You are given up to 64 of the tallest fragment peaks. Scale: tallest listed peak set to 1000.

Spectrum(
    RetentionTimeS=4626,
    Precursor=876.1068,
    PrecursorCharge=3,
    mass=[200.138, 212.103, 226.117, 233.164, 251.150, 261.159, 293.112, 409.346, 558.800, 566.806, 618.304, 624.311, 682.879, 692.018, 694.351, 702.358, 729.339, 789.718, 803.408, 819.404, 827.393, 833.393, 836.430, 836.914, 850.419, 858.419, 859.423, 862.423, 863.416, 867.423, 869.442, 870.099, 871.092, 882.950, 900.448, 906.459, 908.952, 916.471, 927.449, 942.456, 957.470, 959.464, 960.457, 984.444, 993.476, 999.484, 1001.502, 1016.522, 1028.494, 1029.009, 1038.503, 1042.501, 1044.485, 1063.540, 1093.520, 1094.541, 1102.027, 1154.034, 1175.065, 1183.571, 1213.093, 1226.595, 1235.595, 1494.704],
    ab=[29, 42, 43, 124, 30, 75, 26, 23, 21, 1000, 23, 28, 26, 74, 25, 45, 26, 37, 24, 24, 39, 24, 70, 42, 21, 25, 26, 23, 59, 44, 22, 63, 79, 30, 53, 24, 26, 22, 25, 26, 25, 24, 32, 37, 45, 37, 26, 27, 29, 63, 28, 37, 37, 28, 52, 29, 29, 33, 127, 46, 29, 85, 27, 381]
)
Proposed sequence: FIYEAWQGVERDLRSQLSSGER
Conf.: 90%
Calculated mass: 2625.2936 Da
Error: +1.9 ppm
Intensity explained: 64%
Cleavages seen: 9 of 21
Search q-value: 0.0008
From protein: Mapk-regulated corepressor-interacting protein 1 (Mcrip1, Q3UGS4)
Position in protein: 39-60
Organism: Mus musculus
Residues whose order the peaks leave open: F1-I2, E4-A5, Q7-V9, R11-D12, L13-R14, S15-E21
Fragment ions:
566.806,y10^2
1494.704,b12
1175.065,y20-NH3^2
233.164,a2
1226.595,b21^2
261.159,b2
836.430,y15-NH3^2
1029.009,y18-NH3^2
870.099,parent-H2O^3
863.416,y8
900.448,y16-NH3^2
1093.520,y19-NH3^2
1183.571,y20^2
702.358,y12^2
993.476,y17-NH3^2
1094.541,b9
1102.027,y19^2
624.311,b5
293.112,internal YE
1001.502,y9-H2O
908.952,y16^2

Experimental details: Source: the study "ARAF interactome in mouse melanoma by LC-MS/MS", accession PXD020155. Sample: Mus musculus. Sample details: strain: NRAS-mutated mouse melanoma cells; material: cultured melanoma cells; medium: HAM F-12 with 10% fetal bovine serum; extract: anti-ARAF immunoprecipitation, on-bead tryptic digest. Protein cleavage by trypsin. Fragmentation by HCD; spectra measured on Q Exactive HF-X.